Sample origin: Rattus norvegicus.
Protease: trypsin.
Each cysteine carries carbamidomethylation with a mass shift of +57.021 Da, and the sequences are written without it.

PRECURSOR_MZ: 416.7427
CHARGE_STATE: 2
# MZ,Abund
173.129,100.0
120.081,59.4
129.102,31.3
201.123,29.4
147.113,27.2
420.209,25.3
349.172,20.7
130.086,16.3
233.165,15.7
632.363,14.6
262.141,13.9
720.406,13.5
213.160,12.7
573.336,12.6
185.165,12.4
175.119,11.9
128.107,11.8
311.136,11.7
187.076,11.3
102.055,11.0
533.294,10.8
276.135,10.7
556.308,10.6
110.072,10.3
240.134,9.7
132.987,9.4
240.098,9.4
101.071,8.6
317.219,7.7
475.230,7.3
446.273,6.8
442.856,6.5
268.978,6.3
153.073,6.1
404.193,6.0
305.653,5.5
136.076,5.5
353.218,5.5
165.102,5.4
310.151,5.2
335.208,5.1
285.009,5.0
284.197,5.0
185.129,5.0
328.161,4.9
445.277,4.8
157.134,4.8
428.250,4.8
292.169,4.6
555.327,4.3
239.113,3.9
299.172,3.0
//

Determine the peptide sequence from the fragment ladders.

Precursor neutral mass is 831.471 Da (m/z 416.7427, charge state 2+).

Stepping through the y ions from the C-terminus, beginning from water plus a proton (19.018):
y1 147.113: +128.095 = K
y2 262.141: +115.028 = D
y3 349.172: +87.031 = S
y4 420.209: +71.037 = A
y5 533.294: +113.085 = L/I
y6 632.363: +99.069 = V
The whole peptide (MH+) lies 200.12 above the last y ion, matching possibly L/I + S, or T + V (order not shown)

Putting the steps together: <200.12>VLASDK. This is not a full sequence. Mass does not tell L from I, so L stands for either.

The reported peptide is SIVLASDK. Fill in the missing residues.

Gap 200.12 -> SI (200.116)
Calculated mass 831.470 Da; observed 831.471 Da.

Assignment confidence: 99%
Ions assigned:
y1 147.11
y2 262.14
y3 349.17
y4 420.21
y5 533.29
y6 632.36
b2 201.12
y1-H2O 129.10
y1-NH3 130.09
a2 173.13
internal-VLA 284.20